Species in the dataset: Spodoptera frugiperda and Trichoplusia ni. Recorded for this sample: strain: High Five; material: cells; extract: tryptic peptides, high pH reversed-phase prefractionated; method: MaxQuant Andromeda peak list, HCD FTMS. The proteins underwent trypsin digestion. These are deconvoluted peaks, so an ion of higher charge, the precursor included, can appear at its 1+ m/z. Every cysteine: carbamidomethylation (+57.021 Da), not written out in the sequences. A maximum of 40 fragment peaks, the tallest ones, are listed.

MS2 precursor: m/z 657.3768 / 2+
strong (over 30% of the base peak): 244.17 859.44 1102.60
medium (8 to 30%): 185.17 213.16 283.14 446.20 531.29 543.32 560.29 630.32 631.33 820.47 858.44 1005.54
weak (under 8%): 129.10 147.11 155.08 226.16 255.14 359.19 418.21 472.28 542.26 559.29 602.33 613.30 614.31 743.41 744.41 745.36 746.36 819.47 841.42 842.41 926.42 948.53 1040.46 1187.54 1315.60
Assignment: IVPGQYLAIDPK
ID confidence: 0.99
PTMs: none
Monoisotopic mass: 1312.7391 Da
Matched intensity: 41%
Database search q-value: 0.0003
Order not fixed by the main ion series: I1-V2, P3-Q5, Y6-L7
Peak annotations: 129.10 -> y1-H2O | 147.11 -> y1 | 185.17 -> a2 | 213.16 -> b2 | 226.16 -> y2-H2O | 244.17 -> y2 | 283.14 -> int PGQ | 359.19 -> y3 | 446.20 -> int PGQY | 472.28 -> y4 | 543.32 -> y5 | 559.29 -> int PGQYL | 630.32 -> int PGQYLA | 819.47 -> y7